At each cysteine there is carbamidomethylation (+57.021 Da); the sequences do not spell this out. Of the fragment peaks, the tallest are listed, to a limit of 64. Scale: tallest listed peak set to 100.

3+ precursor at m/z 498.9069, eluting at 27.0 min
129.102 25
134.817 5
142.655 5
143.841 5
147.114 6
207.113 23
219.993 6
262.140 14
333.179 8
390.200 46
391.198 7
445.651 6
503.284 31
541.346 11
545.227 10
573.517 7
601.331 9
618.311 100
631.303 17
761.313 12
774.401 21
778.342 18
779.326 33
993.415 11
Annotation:
- y1 +K, 147.114
- y2 +D, 262.140
- y3 +A, 333.179
- y4 +G, 390.200
- y5 +L, 503.284
- y6 +D, 618.311
- y8 +GV, 774.401
- b7, 778.342
- y1-H2O, 129.102
- b7-NH3, 761.313
- a2, 207.113
- int. FKD, 391.198
First choice: SFKDNEGVDLGADK [very high]
Modifications: none
Chemical formula: C63H99N17O25
Theoretical neutral mass: 1493.6998 Da
Bond coverage: 8 of 13
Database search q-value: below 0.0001
Protein match: Chaperone protein DnaK (dnaK, A0A0D8FY77)
Residues whose order the peaks leave open: S1-E6

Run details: Sample source (organism): Ferrimicrobium acidiphilum DSM 19497. Sample details: strain: DSM 19497; material: cells. The proteins were cleaved with trypsin. Acquired on Orbitrap Fusion with HCD.